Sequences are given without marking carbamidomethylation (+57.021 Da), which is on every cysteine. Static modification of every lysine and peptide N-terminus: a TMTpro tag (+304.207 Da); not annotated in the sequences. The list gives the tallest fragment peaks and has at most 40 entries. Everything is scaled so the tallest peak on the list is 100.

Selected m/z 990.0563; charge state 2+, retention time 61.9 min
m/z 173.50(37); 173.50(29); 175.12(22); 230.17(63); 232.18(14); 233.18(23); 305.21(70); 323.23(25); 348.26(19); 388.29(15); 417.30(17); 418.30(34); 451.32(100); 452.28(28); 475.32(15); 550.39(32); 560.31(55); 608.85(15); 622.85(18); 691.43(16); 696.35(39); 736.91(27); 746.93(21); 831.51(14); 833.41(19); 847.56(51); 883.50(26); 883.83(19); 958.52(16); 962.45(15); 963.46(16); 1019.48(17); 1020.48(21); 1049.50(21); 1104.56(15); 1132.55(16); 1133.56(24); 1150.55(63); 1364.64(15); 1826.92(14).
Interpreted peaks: 451.32 = y1, 550.39 = y2, 847.56 = y5, 452.28 = b1, 696.35 = b3, 833.41 = b4, 962.45 = b5, 1019.48 = b6, 1132.55 = b7, 1104.56 = a7, 305.21 = whole tag, 963.46 = b5 isotope, 1020.48 = b6 isotope
Best match: FEDHEGLPTVVK
Certainty: firm
Other possibilities: none found
PTMs: only the fixed ones | Error: -2.0 ppm | Explained intensity: 39% | Bond coverage: 8 of 11 | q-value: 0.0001 | Measured neutral mass: 1978.098 Da | Stretches of unproven order: E2-D3, P8-V10

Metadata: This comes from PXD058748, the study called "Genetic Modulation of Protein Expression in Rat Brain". Taxonomy: Rattus norvegicus. Conditions of this sample: material: whole brain. Protease for the digest: trypsin. Spectra were acquired by HCD fragmentation; the instrument was Orbitrap Fusion.